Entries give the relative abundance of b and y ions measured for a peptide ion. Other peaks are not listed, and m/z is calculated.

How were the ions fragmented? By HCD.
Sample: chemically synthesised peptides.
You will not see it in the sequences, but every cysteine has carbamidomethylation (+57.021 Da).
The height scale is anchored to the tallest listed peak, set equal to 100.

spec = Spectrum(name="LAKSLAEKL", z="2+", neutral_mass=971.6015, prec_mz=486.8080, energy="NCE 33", ions=[
    (132.102, 40, "y1"),
    (185.128, 42, "b2"),
    (260.197, 79, "y2"),
    (389.239, 26, "y3"),
    (394.747, 48, "y7++"),
    (400.255, 38, "b4"),
    (421.261, 15, "b8++"),
    (430.266, 72, "y8++"),
    (460.277, 32, "y4"),
    (513.340, 9, "b5"),
    (573.361, 27, "y5"),
    (584.377, 23, "b6"),
    (660.393, 100, "y6"),
    (713.419, 40, "b7"),
    (788.488, 78, "y7"),
    (841.514, 13, "b8"),
    (859.525, 53, "y8")
])

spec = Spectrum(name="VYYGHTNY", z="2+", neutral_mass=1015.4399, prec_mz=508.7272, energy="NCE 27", ions=[
    (182.081, 9, "y1"),
    (263.139, 34, "b2"),
    (296.130, 3, "y5++"),
    (377.661, 2, "y6++"),
    (397.172, 2, "y3"),
    (459.193, 20, "y7++"),
    (534.231, 13, "y4"),
    (591.252, 20, "y5"),
    (620.283, 1, "b5"),
    (721.330, 2, "b6"),
    (754.315, 100, "y6"),
    (835.373, 4, "b7"),
    (917.379, 43, "y7")
])

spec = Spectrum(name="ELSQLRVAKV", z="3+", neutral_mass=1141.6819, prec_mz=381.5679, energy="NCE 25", ions=[
    (118.086, 4, "y1"),
    (243.134, 2, "b2"),
    (246.181, 5, "y2"),
    (286.698, 7, "y5++"),
    (317.218, 1, "y3"),
    (343.240, 29, "y6++"),
    (407.269, 18, "y7++"),
    (416.287, 2, "y4"),
    (450.785, 100, "y8++"),
    (507.327, 4, "y9++"),
    (513.309, 2, "b9++"),
    (685.472, 4, "y6")
])

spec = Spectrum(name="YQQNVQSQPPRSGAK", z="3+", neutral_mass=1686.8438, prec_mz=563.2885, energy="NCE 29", ions=[
    (147.113, 4, "y1"),
    (292.129, 47, "b2"),
    (356.709, 18, "y7++"),
    (362.203, 2, "y4"),
    (420.188, 7, "b3"),
    (420.738, 2, "y8++"),
    (464.254, 13, "y9++"),
    (528.283, 30, "y10++"),
    (534.231, 5, "b4"),
    (577.817, 20, "y11++"),
    (615.357, 7, "y6"),
    (633.299, 6, "b5"),
    (634.839, 38, "y12++"),
    (698.868, 100, "y13++"),
    (712.410, 64, "y7"),
    (761.358, 1, "b6"),
    (762.898, 10, "y14++"),
    (840.469, 4, "y8"),
    (927.501, 13, "y9"),
    (1055.559, 7, "y10"),
    (1154.628, 3, "y11")
])

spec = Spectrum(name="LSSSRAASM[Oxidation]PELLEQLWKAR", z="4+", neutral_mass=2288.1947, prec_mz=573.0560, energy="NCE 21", ions=[
    (201.123, 23, "b2"),
    (337.185, 2, "b7++"),
    (380.701, 1, "b8++"),
    (401.240, 1, "y6++"),
    (454.219, 17, "b9++"),
    (461.598, 25, "y11+++"),
    (465.761, 1, "y7++"),
    (510.610, 3, "y12+++"),
    (522.303, 5, "y8++"),
    (539.620, 3, "y13+++"),
    (560.330, 1, "y4"),
    (567.266, 5, "b11++"),
    (578.846, 11, "y9++"),
    (623.808, 2, "b12++"),
    (643.367, 2, "y10++"),
    (668.023, 6, "y17+++"),
    (673.363, 3, "b7"),
    (691.893, 89, "y11++"),
    (697.034, 100, "y18+++"),
    (726.044, 70, "y19+++"),
    (760.395, 3, "b8"),
    (765.411, 1, "y12++"),
    (808.927, 2, "y13++"),
    (907.430, 8, "b9")
])

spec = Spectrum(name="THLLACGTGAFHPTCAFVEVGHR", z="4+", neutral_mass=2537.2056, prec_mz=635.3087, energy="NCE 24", ions=[
    (175.119, 9, "y1"),
    (234.638, 8, "y4++"),
    (239.114, 58, "b2"),
    (299.159, 9, "y5++"),
    (312.178, 6, "y2"),
    (348.693, 12, "y6++"),
    (352.198, 28, "b3"),
    (369.199, 42, "y3"),
    (422.227, 9, "y7++"),
    (427.713, 11, "b8++"),
    (465.282, 16, "b4"),
    (468.268, 41, "y4"),
    (491.742, 5, "b10++"),
    (536.319, 12, "b5"),
    (597.310, 100, "y5"),
    (614.962, 17, "y17+++"),
    (633.806, 12, "b12++"),
    (636.811, 19, "y11++"),
    (668.305, 16, "y18+++"),
    (691.984, 25, "y19+++"),
    (696.379, 29, "y6"),
    (705.341, 16, "y12++"),
    (729.679, 19, "y20+++"),
    (753.371, 7, "b7"),
    (767.374, 44, "y21+++"),
    (778.875, 13, "y13++"),
    (812.872, 19, "b15++"),
    (814.394, 4, "y14++"),
    (842.904, 26, "y15++"),
    (848.390, 93, "b16++"),
    (921.924, 88, "b17++"),
    (971.459, 33, "b18++"),
    (1001.954, 11, "y18++"),
    (1035.980, 23, "b19++"),
    (1037.473, 14, "y19++")
])

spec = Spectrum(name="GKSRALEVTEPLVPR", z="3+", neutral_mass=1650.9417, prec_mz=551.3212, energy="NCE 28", ions=[
    (175.119, 3, "y1"),
    (186.124, 2, "b2"),
    (272.172, 12, "y2"),
    (291.192, 51, "y5++"),
    (307.193, 2, "b6++"),
    (371.240, 9, "y3"),
    (371.714, 9, "b7++"),
    (421.248, 18, "b8++"),
    (471.772, 16, "b9++"),
    (484.324, 9, "y4"),
    (500.294, 1, "b5"),
    (536.293, 25, "b10++"),
    (581.377, 100, "y5"),
    (584.820, 3, "b11++"),
    (613.378, 4, "b6"),
    (641.362, 1, "b12++"),
    (690.896, 1, "b13++"),
    (710.420, 14, "y6"),
    (733.920, 6, "y13++"),
    (742.421, 16, "b7"),
    (811.467, 15, "y7"),
    (841.489, 13, "b8"),
    (910.536, 2, "y8"),
    (942.537, 5, "b9"),
    (1071.579, 16, "b10")
])

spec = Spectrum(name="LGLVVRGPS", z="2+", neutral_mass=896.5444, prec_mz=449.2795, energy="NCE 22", ions=[
    (106.050, 3, "y1"),
    (171.113, 28, "b2"),
    (203.103, 6, "y2"),
    (260.124, 11, "y3"),
    (284.197, 54, "b3"),
    (307.685, 4, "y6++"),
    (364.227, 26, "y7++"),
    (383.265, 23, "b4"),
    (392.737, 2, "y8++"),
    (396.758, 2, "b8++"),
    (416.225, 21, "y4"),
    (482.334, 3, "b5"),
    (515.294, 100, "y5"),
    (614.362, 69, "y6"),
    (638.435, 6, "b6"),
    (695.456, 4, "b7"),
    (727.446, 17, "y7"),
    (784.468, 35, "y8")
])

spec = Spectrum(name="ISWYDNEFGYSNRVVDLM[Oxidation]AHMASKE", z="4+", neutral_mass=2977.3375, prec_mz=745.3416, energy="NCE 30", ions=[
    (148.060, 76, "y1"),
    (201.123, 46, "b2"),
    (276.155, 16, "y2"),
    (363.187, 13, "y3"),
    (387.203, 15, "b3"),
    (434.225, 11, "y4"),
    (517.244, 21, "y9++"),
    (550.266, 9, "b4"),
    (565.265, 16, "y5"),
    (568.612, 9, "y15+++"),
    (641.973, 41, "y17+++"),
    (772.025, 29, "y20+++"),
    (805.367, 16, "b20+++"),
    (810.367, 67, "y21+++"),
    (852.414, 24, "y15++"),
    (864.721, 100, "y22+++"),
    (926.748, 22, "y23+++"),
    (962.456, 92, "y17++"),
    (1033.480, 21, "y9"),
    (1035.990, 64, "y18++"),
    (1100.512, 15, "y19++"),
    (1157.533, 24, "y20++"),
    (1215.047, 25, "y21++"),
    (1296.578, 25, "y22++")
])

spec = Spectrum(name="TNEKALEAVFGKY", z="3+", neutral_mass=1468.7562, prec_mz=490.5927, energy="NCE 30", ions=[
    (182.081, 15, "y1"),
    (216.098, 2, "b2"),
    (257.637, 13, "y4++"),
    (307.171, 8, "y5++"),
    (310.176, 20, "y2"),
    (345.140, 3, "b3"),
    (367.198, 40, "y3"),
    (393.703, 4, "b7++"),
    (429.222, 4, "b8++"),
    (473.235, 4, "b4"),
    (514.266, 100, "y4"),
    (544.273, 17, "b5"),
    (613.334, 19, "y5"),
    (627.840, 3, "y11++"),
    (657.357, 16, "b6"),
    (684.372, 19, "y6"),
    (786.399, 25, "b7"),
    (813.414, 5, "y7"),
    (857.436, 39, "b8"),
    (956.505, 5, "b9")
])

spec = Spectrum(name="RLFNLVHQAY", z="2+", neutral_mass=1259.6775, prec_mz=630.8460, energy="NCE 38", ions=[
    (182.081, 16, "y1"),
    (253.118, 2, "y2"),
    (270.192, 1, "b2"),
    (322.698, 1, "b5++"),
    (381.177, 2, "y3"),
    (417.261, 2, "b3"),
    (440.761, 23, "b7++"),
    (504.791, 19, "b8++"),
    (518.236, 5, "y4"),
    (531.304, 18, "b4"),
    (540.309, 4, "b9++"),
    (644.388, 44, "b5"),
    (743.456, 100, "b6"),
    (880.515, 36, "b7")
])

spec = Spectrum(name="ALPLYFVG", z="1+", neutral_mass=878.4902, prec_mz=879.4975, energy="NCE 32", ions=[
    (175.108, 13, "y2"),
    (185.128, 16, "b2"),
    (282.181, 100, "b3"),
    (322.176, 7, "y3"),
    (395.265, 48, "b4"),
    (485.239, 11, "y4"),
    (558.329, 43, "b5"),
    (695.376, 45, "y6"),
    (705.397, 35, "b6"),
    (804.465, 4, "b7")
])